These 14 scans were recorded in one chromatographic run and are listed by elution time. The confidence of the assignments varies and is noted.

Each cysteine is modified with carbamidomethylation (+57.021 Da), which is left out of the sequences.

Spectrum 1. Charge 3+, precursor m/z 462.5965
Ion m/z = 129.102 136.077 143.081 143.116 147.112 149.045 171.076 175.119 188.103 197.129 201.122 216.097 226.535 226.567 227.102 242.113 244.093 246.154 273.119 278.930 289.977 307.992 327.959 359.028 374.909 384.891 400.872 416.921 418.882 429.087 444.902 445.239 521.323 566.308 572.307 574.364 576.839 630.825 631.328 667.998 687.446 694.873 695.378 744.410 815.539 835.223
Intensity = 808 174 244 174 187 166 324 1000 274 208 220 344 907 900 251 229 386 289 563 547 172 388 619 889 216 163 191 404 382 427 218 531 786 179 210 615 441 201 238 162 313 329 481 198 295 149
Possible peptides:
1. NTEPEKLSAIRK (0.99)
Precursor mass error: +0.2 ppm
Order taken from the database: N1-T2, P4-E5, S8-R11
What each peak is: 129.102 = y1-H2O | 521.323 = y9++ | 574.364 = y5 | 576.839 = y10-H2O++ | 216.097 = b2 | 687.446 = y6 | 815.539 = y7 | 188.103 = a2 | 147.112 = y1

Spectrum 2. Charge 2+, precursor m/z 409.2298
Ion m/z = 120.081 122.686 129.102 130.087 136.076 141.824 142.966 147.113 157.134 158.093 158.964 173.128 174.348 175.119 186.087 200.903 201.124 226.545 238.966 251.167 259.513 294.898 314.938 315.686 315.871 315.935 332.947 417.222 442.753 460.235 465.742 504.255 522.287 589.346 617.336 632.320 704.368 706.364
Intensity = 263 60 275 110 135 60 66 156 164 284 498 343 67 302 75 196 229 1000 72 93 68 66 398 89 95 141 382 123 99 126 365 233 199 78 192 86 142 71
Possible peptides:
1. LSLSGGQR (0.99)
Precursor mass error: -0.4 ppm
Order taken from the database: G5-Q7
What each peak is: 173.128 = a2 | 175.119 = y1 | 158.093 = y1-NH3 | 504.255 = y5 | 201.124 = b2 | 617.336 = y6 | 704.368 = y7 | 417.222 = y4

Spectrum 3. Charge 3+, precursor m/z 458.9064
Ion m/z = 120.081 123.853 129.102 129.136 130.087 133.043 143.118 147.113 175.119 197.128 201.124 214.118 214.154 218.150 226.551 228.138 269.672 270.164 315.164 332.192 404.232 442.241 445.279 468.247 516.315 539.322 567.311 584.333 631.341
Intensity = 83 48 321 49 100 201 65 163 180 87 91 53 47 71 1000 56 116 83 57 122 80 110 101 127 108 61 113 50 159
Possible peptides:
1. QLKDVCDALNAK (0.99)
Precursor mass error: +0.1 ppm
Order taken from the database: Q1-V5
What each peak is: 129.102 = y1-H2O | 133.043 = immonium C(cam) | 147.113 = y1 | 631.341 = y6 | 468.247 = b4-NH3 | 332.192 = y3 | 567.311 = b5-NH3 | 516.315 = y5 | 445.279 = y4 | 130.087 = y1-NH3 | 201.124 = y2-NH3 | 218.150 = y2 | 315.164 = y3-NH3 | 584.333 = b5 | 214.154 = a2

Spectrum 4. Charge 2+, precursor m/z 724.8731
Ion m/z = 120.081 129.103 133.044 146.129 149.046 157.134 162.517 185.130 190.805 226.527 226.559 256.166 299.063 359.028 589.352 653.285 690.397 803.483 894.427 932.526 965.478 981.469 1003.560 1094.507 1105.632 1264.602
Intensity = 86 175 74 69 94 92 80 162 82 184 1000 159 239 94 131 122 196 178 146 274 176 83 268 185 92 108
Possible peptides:
1. LAAVEAQLEGEYR (0.99)
Precursor mass error: +0.6 ppm
Order taken from the database: L1-A2, Q7-L8, E9-R13
What each peak is: 1094.507 = y9 | 965.478 = y8 | 185.130 = b2 | 256.166 = b3 | 894.427 = y7 | 653.285 = y5 | 1264.602 = y11 | 157.134 = a2

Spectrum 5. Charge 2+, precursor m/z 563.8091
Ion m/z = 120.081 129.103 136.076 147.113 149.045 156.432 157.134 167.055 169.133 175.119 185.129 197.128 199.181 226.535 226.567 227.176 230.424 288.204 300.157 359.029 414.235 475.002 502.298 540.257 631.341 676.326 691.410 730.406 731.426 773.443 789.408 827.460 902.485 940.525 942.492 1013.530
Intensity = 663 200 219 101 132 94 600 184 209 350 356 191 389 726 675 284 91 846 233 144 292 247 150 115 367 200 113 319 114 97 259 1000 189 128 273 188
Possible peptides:
1. LADPVEVDIR (0.99)
Precursor mass error: +0.6 ppm
Order taken from the database: V7-D8
What each peak is: 827.460 = y7 | 288.204 = y2 | 157.134 = a2 | 631.341 = y5 | 185.129 = b2 | 175.119 = y1 | 730.406 = y6 | 414.235 = y7++ | 942.492 = y8 | 300.157 = b3 | 169.133 = internal-PV-CO | 197.128 = internal-PV | 1013.530 = y9 | 502.298 = y4

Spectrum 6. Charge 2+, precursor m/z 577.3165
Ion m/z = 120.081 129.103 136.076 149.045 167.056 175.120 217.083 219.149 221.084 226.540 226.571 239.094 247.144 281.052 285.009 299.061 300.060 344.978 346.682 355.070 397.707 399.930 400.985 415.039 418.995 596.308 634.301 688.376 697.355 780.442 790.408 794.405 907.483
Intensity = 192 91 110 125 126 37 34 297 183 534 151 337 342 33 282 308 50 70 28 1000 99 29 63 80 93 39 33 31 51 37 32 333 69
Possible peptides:
1. VFIPTSFQSK (0.90)
Precursor mass error: +0.5 ppm
Order taken from the database: V1-F2, S6-K10
What each peak is: 247.144 = b2 | 794.405 = y7 | 219.149 = a2 | 120.081 = immonium F | 397.707 = y7++ | 129.103 = y1-H2O | 907.483 = y8 | 697.355 = y6 | 596.308 = y5

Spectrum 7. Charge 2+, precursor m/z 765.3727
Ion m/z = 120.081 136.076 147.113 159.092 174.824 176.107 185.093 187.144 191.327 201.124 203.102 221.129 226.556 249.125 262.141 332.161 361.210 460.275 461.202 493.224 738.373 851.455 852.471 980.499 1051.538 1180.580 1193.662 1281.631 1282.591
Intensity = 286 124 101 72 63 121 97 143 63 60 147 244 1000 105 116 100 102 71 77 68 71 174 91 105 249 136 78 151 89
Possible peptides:
1. FTTEAEIDYVVDK (0.99)
Precursor mass error: +0.7 ppm
Order taken from the database: F1-T2, D8-Y9
What each peak is: 120.081 = immonium F | 1051.538 = y9 | 221.129 = a2 | 851.455 = y7 | 1281.631 = y11 | 203.102 = internal-TT | 1180.580 = y10 | 136.076 = immonium Y | 262.141 = y2 | 249.125 = b2 | 980.499 = y8 | 361.210 = y3 | 147.113 = y1 | 332.161 = b3-H2O | 185.093 = internal-TT-H2O | 461.202 = b4-H2O | 738.373 = y6 | 460.275 = y4

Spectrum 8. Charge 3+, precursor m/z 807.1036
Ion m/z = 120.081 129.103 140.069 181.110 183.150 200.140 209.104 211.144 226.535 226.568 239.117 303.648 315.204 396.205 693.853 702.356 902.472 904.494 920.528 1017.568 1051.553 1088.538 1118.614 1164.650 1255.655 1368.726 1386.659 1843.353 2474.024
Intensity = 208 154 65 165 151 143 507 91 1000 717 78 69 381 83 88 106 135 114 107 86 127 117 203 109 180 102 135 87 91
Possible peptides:
1. HATVGDLPIFIHTSGTGVISTPAK (0.90)
Precursor mass error: -0.7 ppm
Order taken from the database: H1-A2, T3-P8, S14-V18, I19-T21, P22-K24
What each peak is: 209.104 = b2 | 315.204 = y3 | 120.081 = immonium F | 1118.614 = y12 | 1255.655 = y13 | 181.110 = a2 | 129.103 = y1-H2O | 183.150 = internal-LP-CO | 200.140 = y2-H2O | 902.472 = b18++ | 1051.553 = b10 | 904.494 = b9 | 1164.650 = b11 | 1368.726 = y14 | 211.144 = internal-LP | 1017.568 = y11 | 396.205 = b8++

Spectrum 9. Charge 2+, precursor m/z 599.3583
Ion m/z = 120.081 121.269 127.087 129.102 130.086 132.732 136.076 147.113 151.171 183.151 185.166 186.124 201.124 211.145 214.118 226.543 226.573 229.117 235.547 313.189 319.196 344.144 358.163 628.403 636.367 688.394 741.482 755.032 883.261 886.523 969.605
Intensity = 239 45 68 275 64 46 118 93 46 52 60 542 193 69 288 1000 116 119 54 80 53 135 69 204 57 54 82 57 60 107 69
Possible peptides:
1. VEDLLPLVTAK (0.99)
Precursor mass error: +0.3 ppm
Order taken from the database: V1-E2, P6-V8, T9-A10
What each peak is: 129.102 = y1-H2O | 628.403 = y6 | 201.124 = a2 | 344.144 = b3 | 229.117 = b2 | 147.113 = y1 | 741.482 = y7 | 969.605 = y9 | 358.163 = internal-EDL | 130.086 = y1-NH3 | 319.196 = y3

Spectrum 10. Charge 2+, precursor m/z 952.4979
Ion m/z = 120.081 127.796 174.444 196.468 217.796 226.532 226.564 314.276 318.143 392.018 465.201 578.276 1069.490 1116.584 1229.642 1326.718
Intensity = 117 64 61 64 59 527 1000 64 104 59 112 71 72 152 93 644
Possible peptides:
1. TSFELPLSQVANSNIAGR (0.60)
What each peak is: 1326.718 = y13 | 1116.584 = y11 | 120.081 = immonium F | 465.201 = b4 | 318.143 = b3-H2O | 578.276 = b5

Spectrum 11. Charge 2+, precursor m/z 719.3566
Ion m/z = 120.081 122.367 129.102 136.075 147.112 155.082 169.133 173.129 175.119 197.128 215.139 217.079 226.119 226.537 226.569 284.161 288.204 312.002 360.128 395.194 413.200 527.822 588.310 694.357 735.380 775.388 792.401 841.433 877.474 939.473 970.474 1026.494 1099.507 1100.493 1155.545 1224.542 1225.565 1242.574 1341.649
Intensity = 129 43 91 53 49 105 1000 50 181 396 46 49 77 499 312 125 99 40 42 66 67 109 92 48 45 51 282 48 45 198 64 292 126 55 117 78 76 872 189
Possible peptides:
1. GPALEEFSDVFAR (0.90)
Precursor mass error: +3.5 ppm
Order taken from the database: G1-P2, S8-A12
What each peak is: 175.119 = y1 | 120.081 = immonium F | 1099.507 = y9 | 155.082 = b2 | 226.119 = b3 | 970.474 = y8 | 694.357 = y6 | 841.433 = y7

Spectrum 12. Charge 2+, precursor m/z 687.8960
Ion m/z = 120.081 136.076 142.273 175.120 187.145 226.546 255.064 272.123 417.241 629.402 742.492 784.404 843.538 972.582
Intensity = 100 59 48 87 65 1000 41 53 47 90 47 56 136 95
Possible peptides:
1. TSTLETILVEIR (0.99)
Precursor mass error: +0.6 ppm
Order taken from the database: T1-L4, L8-V9, E10-I11
What each peak is: 843.538 = y7 | 972.582 = y8 | 629.402 = y5 | 175.120 = y1 | 272.123 = b3-H2O | 417.241 = y3 | 742.492 = y6

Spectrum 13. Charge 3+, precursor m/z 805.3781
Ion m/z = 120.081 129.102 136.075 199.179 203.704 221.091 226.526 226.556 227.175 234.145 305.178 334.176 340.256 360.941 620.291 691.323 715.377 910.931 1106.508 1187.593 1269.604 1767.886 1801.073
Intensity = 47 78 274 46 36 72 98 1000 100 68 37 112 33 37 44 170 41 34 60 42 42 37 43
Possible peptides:
1. YGLYEVFKDAYM[+15.9949]NLAGEEASK (0.90)
Precursor mass error: -1.0 ppm
Order taken from the database: Y1-G2, Y4-L14, G16-E18, S20-K21
What each peak is: 136.075 = immonium Y | 691.323 = y7 | 334.176 = b3 | 129.102 = y1-H2O | 221.091 = b2 | 234.145 = y2 | 120.081 = immonium F | 620.291 = y6 | 305.178 = y3

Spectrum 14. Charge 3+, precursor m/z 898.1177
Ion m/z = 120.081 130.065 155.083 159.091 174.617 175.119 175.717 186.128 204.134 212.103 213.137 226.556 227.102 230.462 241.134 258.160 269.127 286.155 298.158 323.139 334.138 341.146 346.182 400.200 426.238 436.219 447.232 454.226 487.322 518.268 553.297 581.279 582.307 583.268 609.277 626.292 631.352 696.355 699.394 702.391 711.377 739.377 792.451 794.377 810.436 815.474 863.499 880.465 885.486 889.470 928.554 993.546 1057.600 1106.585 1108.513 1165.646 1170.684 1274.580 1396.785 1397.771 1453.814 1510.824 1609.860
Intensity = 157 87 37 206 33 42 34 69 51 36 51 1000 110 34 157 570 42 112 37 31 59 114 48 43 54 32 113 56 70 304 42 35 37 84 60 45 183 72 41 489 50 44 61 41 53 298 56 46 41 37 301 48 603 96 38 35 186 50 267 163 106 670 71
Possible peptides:
1. GEFFQEASHLQQAINEAYAAGLIGK (0.90)
Precursor mass error: +0.7 ppm
Order taken from the database: G1-F3, F4-Q5, E6-Q11, Q12-I14, N15-E16, Y18-A20, G21-I23, G24-K25
What each peak is: 120.081 = immonium F | 1106.585 = y11 | 487.322 = y5 | 792.451 = y8 | 609.277 = b5 | 334.138 = b3 | 863.499 = y9 | 204.134 = y2 | 1274.580 = b11
Probable co-eluting peptide: WVGGPEIELIAIATNGR, 2+, precursor 898.49. Ions: 175.119 = y1 | 286.155 = b2 | 346.182 = y3 | 400.200 = b4 | 447.232 = y4 | 518.268 = y5 | 626.292 = b6 | 631.352 = y6 | 702.391 = y7 | 739.377 = b7 | 815.474 = y8 | 928.554 = y9 | 1057.600 = y10 | 1170.684 = y11 | 1396.785 = y13 | 1510.824 = y15

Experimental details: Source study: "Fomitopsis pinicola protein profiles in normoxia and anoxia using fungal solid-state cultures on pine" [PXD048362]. Source species: Fomitopsis pinicola. The sample was digested using trypsin. Instrument of acquisition: Orbitrap Exploris 480.